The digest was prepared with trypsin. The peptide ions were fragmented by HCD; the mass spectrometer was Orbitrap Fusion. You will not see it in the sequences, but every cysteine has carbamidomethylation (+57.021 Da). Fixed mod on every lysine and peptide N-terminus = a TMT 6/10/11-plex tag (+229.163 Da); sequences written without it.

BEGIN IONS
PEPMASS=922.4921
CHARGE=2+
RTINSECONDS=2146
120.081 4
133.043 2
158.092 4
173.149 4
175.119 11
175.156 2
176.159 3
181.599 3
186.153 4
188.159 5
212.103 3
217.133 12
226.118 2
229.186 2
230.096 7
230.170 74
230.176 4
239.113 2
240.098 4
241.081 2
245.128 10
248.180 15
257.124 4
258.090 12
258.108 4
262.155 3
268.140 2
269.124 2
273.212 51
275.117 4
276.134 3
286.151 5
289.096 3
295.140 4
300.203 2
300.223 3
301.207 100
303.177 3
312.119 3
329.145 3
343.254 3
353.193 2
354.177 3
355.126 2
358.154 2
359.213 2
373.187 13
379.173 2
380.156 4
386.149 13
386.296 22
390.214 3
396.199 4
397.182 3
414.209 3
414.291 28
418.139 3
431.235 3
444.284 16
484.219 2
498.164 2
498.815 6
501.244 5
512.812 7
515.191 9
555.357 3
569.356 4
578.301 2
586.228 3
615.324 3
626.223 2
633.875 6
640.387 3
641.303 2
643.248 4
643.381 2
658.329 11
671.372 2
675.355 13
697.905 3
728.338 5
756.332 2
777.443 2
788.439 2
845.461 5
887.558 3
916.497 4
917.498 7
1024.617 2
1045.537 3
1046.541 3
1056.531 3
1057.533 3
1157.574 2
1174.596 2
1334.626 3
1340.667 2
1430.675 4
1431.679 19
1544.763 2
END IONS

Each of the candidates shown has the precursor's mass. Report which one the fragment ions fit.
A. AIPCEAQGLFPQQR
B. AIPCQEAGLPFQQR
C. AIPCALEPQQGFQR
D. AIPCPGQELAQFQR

Option: B; peptide: AIPCQEAGLPFQQR. The b and y ions that match come to 11 for A, 14 for B, 6 for C and 7 for D.

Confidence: 99%
Identified fragments: 120.081 (imm(F)) | 133.043 (imm(C(cam))) | 158.092 (y1-NH3) | 175.119 (y1) | 217.133 (internal PF-CO) | 230.096 (internal PC-CO) | 230.170 (intact tag) | 240.098 (internal QE-H2O) | 245.128 (internal PF) | 257.124 (internal QQ) | 258.090 (internal PC) | 258.108 (internal QE) | 273.212 (a1) | 276.134 (internal FQ) | 286.151 (y2-NH3) | 289.096 (internal CQ) | 301.207 (b1) | 303.177 (y2) | 329.145 (internal QEA) | 373.187 (internal PFQ) | 386.149 (internal PCQ) | 386.296 (a2) | 414.209 (y3-NH3) | 414.291 (b2) | 418.139 (internal CQE) | 431.235 (y3) | 501.244 (internal PFQQ) | 515.191 (internal PCQE) | 578.301 (y4) | 586.228 (internal PCQEA) | 643.248 (internal PCQEAG) | 643.381 (a4) | 658.329 (y5-NH3) | 671.372 (b4) | 675.355 (y5) | 788.439 (y6) | 845.461 (y7) | 916.497 (y8) | 1045.537 (y9) | 1046.541 (y9 isotope) | 1056.531 (b8) | 1057.533 (b8 isotope) | 1430.675 (y12)